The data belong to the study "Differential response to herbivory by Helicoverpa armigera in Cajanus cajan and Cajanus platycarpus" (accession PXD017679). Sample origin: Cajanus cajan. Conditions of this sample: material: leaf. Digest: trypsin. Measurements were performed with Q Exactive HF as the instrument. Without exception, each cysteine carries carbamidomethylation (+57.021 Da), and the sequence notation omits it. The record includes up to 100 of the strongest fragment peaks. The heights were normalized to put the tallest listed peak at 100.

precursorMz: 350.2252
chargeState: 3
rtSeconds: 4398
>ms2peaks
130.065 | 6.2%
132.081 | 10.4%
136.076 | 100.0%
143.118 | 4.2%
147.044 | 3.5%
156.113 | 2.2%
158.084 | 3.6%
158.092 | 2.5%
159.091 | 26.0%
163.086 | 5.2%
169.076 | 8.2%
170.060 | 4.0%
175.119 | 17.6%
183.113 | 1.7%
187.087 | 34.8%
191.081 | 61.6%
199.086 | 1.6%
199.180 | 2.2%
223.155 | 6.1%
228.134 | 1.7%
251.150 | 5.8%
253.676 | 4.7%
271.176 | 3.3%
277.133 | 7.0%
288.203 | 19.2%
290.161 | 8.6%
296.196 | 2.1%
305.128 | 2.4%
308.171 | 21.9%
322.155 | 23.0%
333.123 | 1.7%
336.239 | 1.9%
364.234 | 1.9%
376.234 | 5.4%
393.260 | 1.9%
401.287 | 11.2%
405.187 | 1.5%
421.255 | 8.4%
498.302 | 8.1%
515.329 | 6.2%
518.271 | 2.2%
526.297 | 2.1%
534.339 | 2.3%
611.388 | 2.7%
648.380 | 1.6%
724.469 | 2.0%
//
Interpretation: GIHIINLIR (very strong, 99%)
Modifications: none
Calculated monoisotopic mass: 1047.6553 Da
Precursor mass error: -1.5 ppm
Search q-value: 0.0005
Protein match: Small ribosomal subunit protein uS2c (rps2, A0A1D8DAR5)
Protein positions: 41-49
Species: Cajanus cajan
Measured neutral mass: 1047.654 Da
Order not shown by the fragments: G1-H3
Identified fragments:
| m/z | ion |
|---|---|
| 143.118 | a2 |
| 158.092 | y1-NH3 |
| 175.119 | y1 |
| 271.176 | y2-NH3 |
| 288.203 | y2 |
| 290.161 | b3-H2O |
| 308.171 | b3 |
| 364.234 | int IHI |
| 393.260 | a4 |
| 401.287 | y3 |
| 421.255 | b4 |
| 498.302 | y4-NH3 |
| 515.329 | y4 |
| 534.339 | b5 |
| 611.388 | y5-NH3 |
| 648.380 | b6 |
| 724.469 | y6-NH3 |